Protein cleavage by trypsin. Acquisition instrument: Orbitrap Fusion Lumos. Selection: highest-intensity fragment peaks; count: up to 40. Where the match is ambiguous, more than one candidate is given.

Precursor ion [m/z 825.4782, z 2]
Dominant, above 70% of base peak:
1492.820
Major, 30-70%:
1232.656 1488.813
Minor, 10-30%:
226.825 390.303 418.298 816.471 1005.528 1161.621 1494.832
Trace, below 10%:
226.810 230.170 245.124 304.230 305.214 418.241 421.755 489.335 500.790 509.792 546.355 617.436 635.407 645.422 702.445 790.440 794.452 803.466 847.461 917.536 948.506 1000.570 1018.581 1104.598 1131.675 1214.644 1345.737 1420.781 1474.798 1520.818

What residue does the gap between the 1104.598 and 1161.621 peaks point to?
The residue matching the gap of 57.023 is glycine (G), residue mass 57.021.

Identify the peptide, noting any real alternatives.
(+304.21)-IAGVGTGGTLTGVSR (confidence 99%)

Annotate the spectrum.
mz,ion
245.12,y2-NH3
305.21,whole tag
390.30,a1
418.24,y4
418.30,b1
489.34,b2
546.36,b3
645.42,b4
702.45,b5
790.44,y8
816.47,precursor-H2O++
847.46,y9
917.54,b8
948.51,y10
1000.57,b9-H2O
1005.53,y11
1018.58,b9
1104.60,y12
1131.68,b10
1161.62,y13
1214.64,y14-H2O
1232.66,y14

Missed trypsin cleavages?
It has none.